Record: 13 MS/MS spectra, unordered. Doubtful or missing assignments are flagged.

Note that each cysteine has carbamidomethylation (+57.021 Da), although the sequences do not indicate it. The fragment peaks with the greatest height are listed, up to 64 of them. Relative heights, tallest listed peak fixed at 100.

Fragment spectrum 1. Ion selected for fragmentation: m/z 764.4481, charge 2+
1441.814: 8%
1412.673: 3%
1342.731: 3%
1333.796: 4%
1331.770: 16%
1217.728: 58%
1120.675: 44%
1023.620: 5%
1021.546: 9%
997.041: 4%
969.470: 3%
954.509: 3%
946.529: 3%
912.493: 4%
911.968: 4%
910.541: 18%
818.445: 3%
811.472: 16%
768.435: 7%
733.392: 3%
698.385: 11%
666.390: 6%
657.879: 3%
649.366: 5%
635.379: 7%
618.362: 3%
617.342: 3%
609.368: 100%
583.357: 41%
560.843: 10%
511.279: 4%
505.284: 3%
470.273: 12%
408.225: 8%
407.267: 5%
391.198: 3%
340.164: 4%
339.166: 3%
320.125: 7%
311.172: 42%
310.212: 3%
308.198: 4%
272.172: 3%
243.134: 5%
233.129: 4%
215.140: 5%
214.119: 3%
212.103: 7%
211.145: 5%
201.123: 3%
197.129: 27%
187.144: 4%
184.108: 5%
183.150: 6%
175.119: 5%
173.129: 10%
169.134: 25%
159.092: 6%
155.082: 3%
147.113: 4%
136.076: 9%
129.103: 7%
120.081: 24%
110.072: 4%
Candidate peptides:
1) PVNPPIVIDLPTPR | 0.99
Theoretical neutral mass: 1526.8821 Da | Matched intensity: 74% | Cleavages seen: 11 of 13 | Protein: Metallophosphoesterase domain-containing protein 1 (MPPED1, O15442) | Residues: 311-324 | Species: Homo sapiens
Labelled peaks:
| m/z | ion |
|---|---|
| 175.12 | y1 |
| 272.17 | y2 |
| 470.27 | y4 |
| 583.36 | y5 |
| 698.39 | y6 |
| 811.47 | y7 |
| 910.54 | y8 |
| 1023.62 | y9 |
| 1120.68 | y10 |
| 560.84 | y10^2 |
| 1217.73 | y11 |
| 609.37 | y11^2 |
| 1331.77 | y12 |
| 666.39 | y12^2 |
| 197.13 | b2 |
| 311.17 | b3 |
| 408.23 | b4 |
| 618.36 | b6 |
| 657.88 | y12-NH3^2 |
| 391.20 | b4-NH3 |
| 169.13 | a2 |
| 183.15 | internal PI-CO |
| 184.11 | internal NP-CO |
| 211.15 | internal PI |
| 212.10 | internal NP |
| 214.12 | internal VN |
| 308.20 | internal PPI |
| 310.21 | internal PIV |
| 407.27 | internal PPIV |
| 635.38 | internal PPIVID |

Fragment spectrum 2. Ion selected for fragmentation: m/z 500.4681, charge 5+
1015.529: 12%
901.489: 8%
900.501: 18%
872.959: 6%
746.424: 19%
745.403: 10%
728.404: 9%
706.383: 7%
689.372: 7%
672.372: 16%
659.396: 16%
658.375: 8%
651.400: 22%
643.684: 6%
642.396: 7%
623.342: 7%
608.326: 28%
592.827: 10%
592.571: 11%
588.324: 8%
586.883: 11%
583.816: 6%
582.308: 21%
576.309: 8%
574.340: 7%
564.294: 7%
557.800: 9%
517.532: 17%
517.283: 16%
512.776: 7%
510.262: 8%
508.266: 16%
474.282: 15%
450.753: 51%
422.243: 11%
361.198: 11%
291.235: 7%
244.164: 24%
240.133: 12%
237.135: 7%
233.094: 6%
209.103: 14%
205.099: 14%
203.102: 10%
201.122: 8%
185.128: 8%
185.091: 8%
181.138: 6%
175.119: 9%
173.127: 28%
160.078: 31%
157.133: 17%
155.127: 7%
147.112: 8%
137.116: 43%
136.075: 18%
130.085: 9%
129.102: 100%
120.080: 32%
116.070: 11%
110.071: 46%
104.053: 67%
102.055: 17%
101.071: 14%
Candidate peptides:
1) MTTVHAITATQKTVDGPSGKLWR | 0.99
Theoretical neutral mass: 2497.3111 Da | Matched intensity: 40% | Cleavages seen: 15 of 22 | Protein: Glyceraldehyde-3-phosphate dehydrogenase (GAPDH, P04406) | Residues: 175-197 | Species: Homo sapiens
Labelled peaks:
| m/z | ion |
|---|---|
| 175.12 | y1 |
| 361.20 | y2 |
| 474.28 | y3 |
| 659.40 | y5 |
| 746.42 | y6 |
| 422.24 | y7^2 |
| 900.50 | y8 |
| 450.75 | y8^2 |
| 1015.53 | y9 |
| 508.27 | y9^2 |
| 557.80 | y10^2 |
| 608.33 | y11^2 |
| 672.37 | y12^2 |
| 872.96 | y16^2 |
| 582.31 | y16^3 |
| 643.68 | y18^3 |
| 689.37 | y19^3 |
| 233.09 | b2 |
| 205.10 | a2 |
| 101.07 | imm Q |
| 104.05 | imm M |
| 110.07 | imm H |

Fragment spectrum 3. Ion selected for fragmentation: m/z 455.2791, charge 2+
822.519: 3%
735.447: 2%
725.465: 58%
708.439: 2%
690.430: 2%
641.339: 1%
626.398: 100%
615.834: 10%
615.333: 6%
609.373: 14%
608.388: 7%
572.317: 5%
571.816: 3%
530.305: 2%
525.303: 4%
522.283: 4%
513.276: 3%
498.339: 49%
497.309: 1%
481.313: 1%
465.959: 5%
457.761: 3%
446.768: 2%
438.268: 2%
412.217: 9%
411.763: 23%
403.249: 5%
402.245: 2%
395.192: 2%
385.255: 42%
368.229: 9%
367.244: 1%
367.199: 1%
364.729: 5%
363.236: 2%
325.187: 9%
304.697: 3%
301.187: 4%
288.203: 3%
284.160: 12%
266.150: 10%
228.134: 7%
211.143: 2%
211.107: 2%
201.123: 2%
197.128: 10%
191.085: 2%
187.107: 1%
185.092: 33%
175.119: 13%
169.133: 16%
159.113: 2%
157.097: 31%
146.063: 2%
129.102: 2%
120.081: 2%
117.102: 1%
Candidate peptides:
1) SPVQLPLR | 0.99
Theoretical neutral mass: 908.5444 Da | Matched intensity: 85% | Cleavages seen: 7 of 7 | Protein: Spindle and centriole-associated protein 1 (SPICE1, Q8N0Z3) | Residues: 764-771 | Species: Homo sapiens
Labelled peaks:
| m/z | ion |
|---|---|
| 175.12 | y1 |
| 288.20 | y2 |
| 385.26 | y3 |
| 498.34 | y4 |
| 626.40 | y5 |
| 725.47 | y6 |
| 363.24 | y6^2 |
| 822.52 | y7 |
| 411.76 | y7^2 |
| 185.09 | b2 |
| 284.16 | b3 |
| 412.22 | b4 |
| 525.30 | b5 |
| 367.24 | y3-H2O |
| 368.23 | y3-NH3 |
| 481.31 | y4-NH3 |
| 609.37 | y5-NH3 |
| 708.44 | y6-NH3 |
| 403.25 | y7-NH3^2 |
| 266.15 | b3-H2O |
| 395.19 | b4-NH3 |
| 157.10 | a2 |
| 497.31 | a5 |
| 446.77 | precursor-NH3^2 |
| 169.13 | internal PV-CO |
| 197.13 | internal PV |
| 211.14 | internal LP |
| 228.13 | internal VQ |
| 325.19 | internal PVQ |
| 438.27 | internal PVQL |

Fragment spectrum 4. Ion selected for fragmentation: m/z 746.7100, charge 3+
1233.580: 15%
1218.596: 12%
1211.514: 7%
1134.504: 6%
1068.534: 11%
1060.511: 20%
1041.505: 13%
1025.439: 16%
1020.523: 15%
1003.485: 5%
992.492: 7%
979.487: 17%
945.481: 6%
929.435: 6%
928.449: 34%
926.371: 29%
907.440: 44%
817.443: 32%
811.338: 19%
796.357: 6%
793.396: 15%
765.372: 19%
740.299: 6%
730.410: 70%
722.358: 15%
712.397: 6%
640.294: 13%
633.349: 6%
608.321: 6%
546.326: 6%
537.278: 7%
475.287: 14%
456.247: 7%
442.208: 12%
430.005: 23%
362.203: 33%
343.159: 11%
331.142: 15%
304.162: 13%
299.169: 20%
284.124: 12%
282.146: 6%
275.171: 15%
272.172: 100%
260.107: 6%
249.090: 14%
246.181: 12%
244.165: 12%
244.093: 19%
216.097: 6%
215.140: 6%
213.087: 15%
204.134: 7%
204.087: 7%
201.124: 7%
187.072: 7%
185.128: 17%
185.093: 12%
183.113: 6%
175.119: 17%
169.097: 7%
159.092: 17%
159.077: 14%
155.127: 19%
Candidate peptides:
1) AASGLHANANLSADQSPSALSAGK | 0.99
Theoretical neutral mass: 2237.1036 Da | Matched intensity: 34% | Cleavages seen: 13 of 23 | Protein: PDZ and LIM domain protein 5 (PDLIM5, Q96HC4) | Residues: 175-198 | Species: Homo sapiens
Labelled peaks:
| m/z | ion |
|---|---|
| 204.13 | y2 |
| 275.17 | y3 |
| 362.20 | y4 |
| 475.29 | y5 |
| 546.33 | y6 |
| 730.41 | y8 |
| 817.44 | y9 |
| 1218.60 | y13 |
| 537.28 | b6 |
| 608.32 | b7 |
| 722.36 | b8 |
| 793.40 | b9 |
| 907.44 | b10 |
| 1020.52 | b11 |
| 712.40 | y8-H2O |
| 216.10 | internal ASG |
| 299.17 | internal ANL |
| 343.16 | internal SPSA |
| 456.25 | internal PSALS |

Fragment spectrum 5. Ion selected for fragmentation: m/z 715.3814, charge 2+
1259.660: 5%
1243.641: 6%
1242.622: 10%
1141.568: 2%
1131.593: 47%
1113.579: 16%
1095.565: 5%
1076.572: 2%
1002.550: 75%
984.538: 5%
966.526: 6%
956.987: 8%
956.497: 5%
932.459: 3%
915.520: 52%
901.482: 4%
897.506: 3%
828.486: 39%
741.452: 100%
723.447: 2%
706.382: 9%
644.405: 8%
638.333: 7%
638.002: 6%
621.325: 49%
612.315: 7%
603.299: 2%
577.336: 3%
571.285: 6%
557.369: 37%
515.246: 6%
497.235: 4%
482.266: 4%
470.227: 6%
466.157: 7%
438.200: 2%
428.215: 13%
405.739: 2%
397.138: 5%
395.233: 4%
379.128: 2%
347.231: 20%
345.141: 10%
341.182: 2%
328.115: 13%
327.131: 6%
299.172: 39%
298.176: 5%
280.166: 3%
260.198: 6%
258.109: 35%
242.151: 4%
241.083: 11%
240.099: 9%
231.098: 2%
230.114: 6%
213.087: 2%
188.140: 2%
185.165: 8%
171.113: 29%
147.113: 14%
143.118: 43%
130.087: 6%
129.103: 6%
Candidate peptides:
1) GIQESSSPSPLSIK | 0.99
Theoretical neutral mass: 1428.7460 Da | Matched intensity: 84% | Cleavages seen: 11 of 13 | Protein: Calcium-binding and coiled-coil domain-containing protein 2 (CALCOCO2, Q13137) | Residues: 382-395 | Species: Homo sapiens
Labelled peaks:
| m/z | ion |
|---|---|
| 147.11 | y1 |
| 260.20 | y2 |
| 347.23 | y3 |
| 557.37 | y5 |
| 644.41 | y6 |
| 741.45 | y7 |
| 828.49 | y8 |
| 915.52 | y9 |
| 1002.55 | y10 |
| 1131.59 | y11 |
| 1259.66 | y12 |
| 171.11 | b2 |
| 299.17 | b3 |
| 428.22 | b4 |
| 515.25 | b5 |
| 129.10 | y1-H2O |
| 130.09 | y1-NH3 |
| 723.45 | y7-H2O |
| 405.74 | y8-H2O^2 |
| 897.51 | y9-H2O |
| 984.54 | y10-H2O |
| 1113.58 | y11-H2O |
| 1242.62 | y12-NH3 |
| 621.33 | y12-H2O^2 |
| 497.24 | b5-H2O |
| 143.12 | a2 |
| 706.38 | precursor-H2O^2 |
| 230.11 | internal QE-CO |
| 240.10 | internal QE-H2O |
| 242.15 | internal IQ |
| 258.11 | internal QE |
| 280.17 | internal SPL-H2O |
| 298.18 | internal SPL |
| 327.13 | internal QES-H2O |
| 345.14 | internal QES |
| 395.23 | internal PSPL |
| 482.27 | internal PSPLS |

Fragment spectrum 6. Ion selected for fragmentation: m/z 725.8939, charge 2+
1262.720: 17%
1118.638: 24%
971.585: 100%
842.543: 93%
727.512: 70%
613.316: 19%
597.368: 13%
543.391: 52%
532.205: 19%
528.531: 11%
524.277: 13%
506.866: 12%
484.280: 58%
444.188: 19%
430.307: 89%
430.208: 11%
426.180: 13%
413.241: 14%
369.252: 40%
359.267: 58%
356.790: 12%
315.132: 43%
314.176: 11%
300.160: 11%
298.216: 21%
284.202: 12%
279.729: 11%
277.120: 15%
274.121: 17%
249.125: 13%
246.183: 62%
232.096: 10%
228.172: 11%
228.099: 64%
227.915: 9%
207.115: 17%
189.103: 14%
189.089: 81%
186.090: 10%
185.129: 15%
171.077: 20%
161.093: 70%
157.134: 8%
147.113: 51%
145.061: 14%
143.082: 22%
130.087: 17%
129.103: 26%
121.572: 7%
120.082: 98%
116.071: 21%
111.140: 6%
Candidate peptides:
1) TSGSFEDALLAIVK | 0.90
Theoretical neutral mass: 1449.7715 Da | Matched intensity: 77% | Cleavages seen: 10 of 13 | Protein: Annexin A4 (ANXA4, P09525) | Residues: 228-241 | Species: Homo sapiens
Labelled peaks:
| m/z | ion |
|---|---|
| 147.11 | y1 |
| 246.18 | y2 |
| 359.27 | y3 |
| 430.31 | y4 |
| 543.39 | y5 |
| 727.51 | y7 |
| 842.54 | y8 |
| 971.59 | y9 |
| 1118.64 | y10 |
| 1262.72 | y12 |
| 189.09 | b2 |
| 129.10 | y1-H2O |
| 130.09 | y1-NH3 |
| 228.17 | y2-H2O |
| 171.08 | b2-H2O |
| 228.10 | b3-H2O |
| 315.13 | b4-H2O |
| 161.09 | a2 |
| 145.06 | internal SG |
| 157.13 | internal AL-CO |
| 185.13 | internal AL |
| 232.10 | internal SGS |
| 249.13 | internal FE-CO |
| 277.12 | internal FE |
| 298.22 | internal ALL |
| 300.16 | internal DAL |
| 369.25 | internal ALLA |
| 413.24 | internal DALL |
| 120.08 | imm F |

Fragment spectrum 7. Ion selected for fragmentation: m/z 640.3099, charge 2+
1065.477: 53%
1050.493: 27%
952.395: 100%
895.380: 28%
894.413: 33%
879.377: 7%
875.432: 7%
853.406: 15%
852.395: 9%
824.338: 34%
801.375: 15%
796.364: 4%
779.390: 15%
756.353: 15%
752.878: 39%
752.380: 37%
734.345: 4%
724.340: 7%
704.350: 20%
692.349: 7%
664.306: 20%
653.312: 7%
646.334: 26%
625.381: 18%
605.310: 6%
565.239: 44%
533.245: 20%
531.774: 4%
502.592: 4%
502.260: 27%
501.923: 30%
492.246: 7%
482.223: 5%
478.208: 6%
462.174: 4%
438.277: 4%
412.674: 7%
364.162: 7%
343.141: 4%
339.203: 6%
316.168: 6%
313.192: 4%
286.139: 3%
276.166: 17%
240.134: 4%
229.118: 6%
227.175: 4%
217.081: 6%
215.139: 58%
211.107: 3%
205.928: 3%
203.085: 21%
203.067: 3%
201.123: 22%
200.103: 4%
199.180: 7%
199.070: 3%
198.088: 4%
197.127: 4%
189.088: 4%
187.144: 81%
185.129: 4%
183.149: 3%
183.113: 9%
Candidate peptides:
1) TLLGACVSNCGK | 0.99
Theoretical neutral mass: 1278.6060 Da | Matched intensity: 47% | Cleavages seen: 8 of 11 | Protein: Signal transducing adapter molecule 1 (STAM, Q92783) | Residues: 67-78 | Species: Homo sapiens
Labelled peaks:
| m/z | ion |
|---|---|
| 364.16 | y3 |
| 478.21 | y4 |
| 565.24 | y5 |
| 664.31 | y6 |
| 824.34 | y7 |
| 412.67 | y7^2 |
| 895.38 | y8 |
| 952.40 | y9 |
| 1065.48 | y10 |
| 533.25 | y10^2 |
| 215.14 | b2 |
| 197.13 | b2-H2O |
| 438.28 | b5-H2O |
| 187.14 | a2 |
| 199.18 | internal LL-CO |
| 227.18 | internal LL |

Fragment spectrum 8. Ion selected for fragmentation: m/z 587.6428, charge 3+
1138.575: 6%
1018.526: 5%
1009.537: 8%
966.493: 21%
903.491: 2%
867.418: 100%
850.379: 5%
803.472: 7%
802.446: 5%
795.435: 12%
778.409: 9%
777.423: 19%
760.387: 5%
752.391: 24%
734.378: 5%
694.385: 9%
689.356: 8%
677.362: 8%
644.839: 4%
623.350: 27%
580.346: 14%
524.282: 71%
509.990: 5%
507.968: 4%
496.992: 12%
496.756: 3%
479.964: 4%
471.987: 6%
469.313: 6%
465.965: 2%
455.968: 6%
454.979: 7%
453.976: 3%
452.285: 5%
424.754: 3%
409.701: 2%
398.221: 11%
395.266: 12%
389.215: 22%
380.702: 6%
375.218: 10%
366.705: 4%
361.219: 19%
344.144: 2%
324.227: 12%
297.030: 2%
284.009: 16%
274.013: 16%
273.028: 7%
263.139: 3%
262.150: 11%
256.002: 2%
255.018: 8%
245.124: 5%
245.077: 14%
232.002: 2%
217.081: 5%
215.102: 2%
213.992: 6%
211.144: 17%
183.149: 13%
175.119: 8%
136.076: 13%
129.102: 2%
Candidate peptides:
1) PLLAGQNTVDEVYVSR | 0.99
Theoretical neutral mass: 1759.9105 Da | Matched intensity: 68% | Cleavages seen: 14 of 15 | Protein: Signal transducer and activator of transcription 2 (STAT2, P52630) | Residues: 821-836 | Species: Homo sapiens
Labelled peaks:
| m/z | ion |
|---|---|
| 175.12 | y1 |
| 262.15 | y2 |
| 361.22 | y3 |
| 524.28 | y4 |
| 623.35 | y5 |
| 752.39 | y6 |
| 867.42 | y7 |
| 966.49 | y8 |
| 211.14 | b2 |
| 324.23 | b3 |
| 395.27 | b4 |
| 452.29 | b5 |
| 580.35 | b6 |
| 694.39 | b7 |
| 795.44 | b8 |
| 1009.54 | b10 |
| 1138.58 | b11 |
| 245.12 | y2-NH3 |
| 734.38 | y6-H2O |
| 677.36 | b7-NH3 |
| 777.42 | b8-H2O |
| 778.41 | b8-NH3 |
| 183.15 | a2 |
| 215.10 | internal VD |
| 217.08 | internal DE-CO |
| 245.08 | internal DE |
| 263.14 | internal VY |
| 344.14 | internal VDE |
| 136.08 | imm Y |

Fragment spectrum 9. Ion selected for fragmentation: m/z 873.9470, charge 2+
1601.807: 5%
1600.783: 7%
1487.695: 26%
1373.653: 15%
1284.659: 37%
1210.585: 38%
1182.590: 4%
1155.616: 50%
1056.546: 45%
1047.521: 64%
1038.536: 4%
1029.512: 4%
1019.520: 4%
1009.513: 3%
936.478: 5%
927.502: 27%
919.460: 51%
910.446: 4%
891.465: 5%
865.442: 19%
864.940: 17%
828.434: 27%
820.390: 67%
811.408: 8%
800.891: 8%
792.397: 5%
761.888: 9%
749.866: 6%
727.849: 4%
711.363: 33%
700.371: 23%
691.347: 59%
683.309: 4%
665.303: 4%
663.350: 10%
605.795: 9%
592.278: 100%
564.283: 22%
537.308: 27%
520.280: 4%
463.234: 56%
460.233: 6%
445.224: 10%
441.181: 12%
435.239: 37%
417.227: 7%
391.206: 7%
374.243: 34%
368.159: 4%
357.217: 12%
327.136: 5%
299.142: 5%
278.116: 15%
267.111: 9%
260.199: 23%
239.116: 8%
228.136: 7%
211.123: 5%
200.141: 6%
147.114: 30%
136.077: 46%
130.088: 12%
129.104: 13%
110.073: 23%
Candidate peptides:
1) (pyro)-QLTHEVEVQYYNIK | 0.99
Theoretical neutral mass: 1745.8625 Da | Matched intensity: 96% | Cleavages seen: 12 of 13
Labelled peaks:
| m/z | ion |
|---|---|
| 147.11 | y1 |
| 260.20 | y2 |
| 374.24 | y3 |
| 537.31 | y4 |
| 700.37 | y5 |
| 828.43 | y6 |
| 927.50 | y7 |
| 1056.55 | y8 |
| 1155.62 | y9 |
| 1284.66 | y10 |
| 711.36 | y11^2 |
| 761.89 | y12^2 |
| 463.23 | b4 |
| 592.28 | b5 |
| 691.35 | b6 |
| 820.39 | b7 |
| 919.46 | b8 |
| 460.23 | b8^2 |
| 1047.52 | b9 |
| 1210.59 | b10 |
| 605.80 | b10^2 |
| 1373.65 | b11 |
| 1487.70 | b12 |
| 1600.78 | b13 |
| 800.89 | b13^2 |
| 129.10 | y1-H2O |
| 130.09 | y1-NH3 |
| 357.22 | y3-NH3 |
| 520.28 | y4-NH3 |
| 811.41 | y6-NH3 |
| 1038.54 | y8-H2O |
| 445.22 | b4-H2O |
| 1029.51 | b9-H2O |
| 435.24 | a4 |
| 564.28 | a5 |
| 663.35 | a6 |
| 792.40 | a7 |
| 891.47 | a8 |
| 1019.52 | a9 |
| 1182.59 | a10 |
| 864.94 | precursor-H2O^2 |
| 200.14 | internal VQ-CO |
| 211.12 | internal TH-CO |
| 228.14 | internal VQ |
| 239.12 | internal TH |
| 267.11 | internal HE |
| 278.12 | internal YN |
| 299.14 | internal YY-CO |
| 327.14 | internal YY |
| 368.16 | internal THE |
| 441.18 | internal YYN |
| 110.07 | imm H |
| 136.08 | imm Y |
| 865.44 | precursor-H2O^2+i |

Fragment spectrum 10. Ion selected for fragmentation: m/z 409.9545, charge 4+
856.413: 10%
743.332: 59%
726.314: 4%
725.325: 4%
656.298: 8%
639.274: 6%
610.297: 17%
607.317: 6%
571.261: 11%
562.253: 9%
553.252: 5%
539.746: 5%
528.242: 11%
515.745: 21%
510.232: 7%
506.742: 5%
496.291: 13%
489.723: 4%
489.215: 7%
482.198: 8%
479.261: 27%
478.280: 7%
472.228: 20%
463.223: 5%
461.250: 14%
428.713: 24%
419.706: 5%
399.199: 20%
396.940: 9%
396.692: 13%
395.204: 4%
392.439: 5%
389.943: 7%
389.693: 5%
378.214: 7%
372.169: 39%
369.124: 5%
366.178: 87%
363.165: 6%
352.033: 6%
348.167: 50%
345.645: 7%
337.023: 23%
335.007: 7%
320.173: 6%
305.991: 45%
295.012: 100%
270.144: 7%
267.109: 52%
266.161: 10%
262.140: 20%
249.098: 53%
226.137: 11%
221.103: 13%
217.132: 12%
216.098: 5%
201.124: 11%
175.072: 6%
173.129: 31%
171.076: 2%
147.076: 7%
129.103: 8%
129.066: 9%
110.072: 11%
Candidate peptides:
1) EHVLQSSLSQEHKD | 0.99
Theoretical neutral mass: 1635.7853 Da | Matched intensity: 64% | Cleavages seen: 11 of 13 | Protein: DNA-binding protein RFX5 (RFX5, P48382) | Residues: 597-610 | Species: Homo sapiens
Labelled peaks:
| m/z | ion |
|---|---|
| 262.14 | y2 |
| 399.20 | y3 |
| 528.24 | y4 |
| 656.30 | y5 |
| 743.33 | y6 |
| 372.17 | y6^2 |
| 856.41 | y7 |
| 428.71 | y7^2 |
| 472.23 | y8^2 |
| 515.75 | y9^2 |
| 267.11 | b2 |
| 366.18 | b3 |
| 479.26 | b4 |
| 607.32 | b5 |
| 510.23 | y4-H2O |
| 639.27 | y5-NH3 |
| 725.33 | y6-H2O |
| 363.17 | y6-H2O^2 |
| 419.71 | y7-H2O^2 |
| 463.22 | y8-H2O^2 |
| 506.74 | y9-H2O^2 |
| 571.26 | y10-NH3^2 |
| 249.10 | b2-H2O |
| 348.17 | b3-H2O |
| 461.25 | b4-H2O |
| 147.08 | internal SS-CO |
| 173.13 | internal SL-CO |
| 175.07 | internal SS |
| 201.12 | internal SL |
| 216.10 | internal QS |
| 266.16 | internal HK |
| 395.20 | internal EHK |
| 478.28 | internal HVLQ |
| 482.20 | internal SQEH |
| 110.07 | imm H |

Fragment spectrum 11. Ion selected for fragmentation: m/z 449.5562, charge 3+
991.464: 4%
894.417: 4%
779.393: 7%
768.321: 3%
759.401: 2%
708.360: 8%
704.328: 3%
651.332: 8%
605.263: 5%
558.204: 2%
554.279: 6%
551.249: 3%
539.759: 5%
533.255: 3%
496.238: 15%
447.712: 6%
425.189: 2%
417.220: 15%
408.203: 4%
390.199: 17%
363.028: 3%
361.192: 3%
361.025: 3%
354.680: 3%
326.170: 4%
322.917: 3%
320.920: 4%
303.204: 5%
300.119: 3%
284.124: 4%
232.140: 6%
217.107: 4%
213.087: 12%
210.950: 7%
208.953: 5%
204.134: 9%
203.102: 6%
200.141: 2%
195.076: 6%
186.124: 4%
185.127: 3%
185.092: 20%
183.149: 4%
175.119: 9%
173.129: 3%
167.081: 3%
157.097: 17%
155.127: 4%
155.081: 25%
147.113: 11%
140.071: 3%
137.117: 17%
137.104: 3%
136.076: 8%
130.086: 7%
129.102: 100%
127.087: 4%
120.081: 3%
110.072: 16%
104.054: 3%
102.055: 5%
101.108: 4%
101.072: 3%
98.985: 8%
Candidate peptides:
1) (carb)-KPSPDAGPHGQGR | 0.98
Theoretical neutral mass: 1345.6487 Da | Matched intensity: 30% | Cleavages seen: 10 of 12 | Protein: Reticulocalbin-3 (RCN3, Q96D15) | Residues: 21-33 | Species: Homo sapiens
Labelled peaks:
| m/z | ion |
|---|---|
| 175.12 | y1 |
| 232.14 | y2 |
| 417.22 | y4 |
| 554.28 | y5 |
| 651.33 | y6 |
| 326.17 | y6^2 |
| 708.36 | y7 |
| 354.68 | y7^2 |
| 779.39 | y8 |
| 390.20 | y8^2 |
| 894.42 | y9 |
| 447.71 | y9^2 |
| 991.46 | y10 |
| 496.24 | y10^2 |
| 539.76 | y11^2 |
| 551.25 | b5-NH3 |
| 284.12 | internal PDA |
| 300.12 | internal SPD |
| 101.07 | imm Q |
| 101.11 | imm K |
| 110.07 | imm H |

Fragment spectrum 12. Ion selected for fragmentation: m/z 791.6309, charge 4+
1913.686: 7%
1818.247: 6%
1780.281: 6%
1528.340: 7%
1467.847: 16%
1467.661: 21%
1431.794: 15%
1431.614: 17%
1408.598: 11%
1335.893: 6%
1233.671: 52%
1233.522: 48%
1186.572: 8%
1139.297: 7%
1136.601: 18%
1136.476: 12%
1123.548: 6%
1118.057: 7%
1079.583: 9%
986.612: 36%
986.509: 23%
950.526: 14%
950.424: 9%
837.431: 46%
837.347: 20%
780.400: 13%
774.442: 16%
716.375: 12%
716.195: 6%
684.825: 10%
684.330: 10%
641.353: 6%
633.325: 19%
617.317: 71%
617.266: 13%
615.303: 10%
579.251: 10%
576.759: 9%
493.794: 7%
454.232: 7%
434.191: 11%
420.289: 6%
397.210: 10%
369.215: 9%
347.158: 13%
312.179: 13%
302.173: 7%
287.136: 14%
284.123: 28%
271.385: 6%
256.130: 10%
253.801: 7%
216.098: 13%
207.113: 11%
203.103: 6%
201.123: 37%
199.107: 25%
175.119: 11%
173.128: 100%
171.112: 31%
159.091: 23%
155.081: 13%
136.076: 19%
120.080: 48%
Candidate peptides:
1) SLTNAASTHTTNEGIFSPTPGELGFSSFHR | 0.60
Labelled peaks:
| m/z | ion |
|---|---|
| 175.12 | y1 |
| 312.18 | y2 |
| 201.12 | b2 |
| 302.17 | b3 |
| 615.30 | y5-H2O |
| 173.13 | a2 |
| 256.13 | internal TPG |
| 284.12 | internal PGE |
| 287.14 | internal TNA |
| 397.21 | internal PGEL |
| 454.23 | internal PGELG |
| 120.08 | imm F |

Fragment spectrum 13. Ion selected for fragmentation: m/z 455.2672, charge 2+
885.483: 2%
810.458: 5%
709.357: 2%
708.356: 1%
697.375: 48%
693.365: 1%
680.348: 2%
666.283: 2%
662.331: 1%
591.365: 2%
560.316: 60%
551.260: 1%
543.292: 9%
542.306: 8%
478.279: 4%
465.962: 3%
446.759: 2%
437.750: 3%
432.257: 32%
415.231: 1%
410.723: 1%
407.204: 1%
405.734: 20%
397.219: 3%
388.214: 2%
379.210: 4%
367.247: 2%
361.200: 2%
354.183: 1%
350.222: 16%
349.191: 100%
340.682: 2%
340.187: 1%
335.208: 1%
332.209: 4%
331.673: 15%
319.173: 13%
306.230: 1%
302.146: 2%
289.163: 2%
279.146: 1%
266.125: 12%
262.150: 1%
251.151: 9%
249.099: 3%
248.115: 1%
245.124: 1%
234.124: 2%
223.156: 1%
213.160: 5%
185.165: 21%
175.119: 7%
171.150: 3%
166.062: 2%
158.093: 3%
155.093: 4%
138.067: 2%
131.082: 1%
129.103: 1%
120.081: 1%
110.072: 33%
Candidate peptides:
1) VLHQLGSR | 0.99
Theoretical neutral mass: 908.5192 Da | Matched intensity: 87% | Cleavages seen: 7 of 7 | Protein: Mitogen-activated protein kinase 15 (MAPK15, Q8TD08) | Residues: 253-260 | Species: Homo sapiens
Labelled peaks:
| m/z | ion |
|---|---|
| 175.12 | y1 |
| 262.15 | y2 |
| 319.17 | y3 |
| 432.26 | y4 |
| 560.32 | y5 |
| 697.38 | y6 |
| 349.19 | y6^2 |
| 810.46 | y7 |
| 405.73 | y7^2 |
| 213.16 | b2 |
| 350.22 | b3 |
| 478.28 | b4 |
| 591.37 | b5 |
| 158.09 | y1-NH3 |
| 245.12 | y2-NH3 |
| 302.15 | y3-NH3 |
| 415.23 | y4-NH3 |
| 542.31 | y5-H2O |
| 543.29 | y5-NH3 |
| 680.35 | y6-NH3 |
| 340.19 | y6-H2O^2 |
| 340.68 | y6-NH3^2 |
| 397.22 | y7-NH3^2 |
| 332.21 | b3-H2O |
| 185.17 | a2 |
| 446.76 | precursor-NH3^2 |
| 223.16 | internal LH-CO |
| 251.15 | internal LH |
| 266.13 | internal HQ |
| 379.21 | internal LHQ |
| 110.07 | imm H |

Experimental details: Taxonomy: Homo sapiens. The fragmentation method was HCD.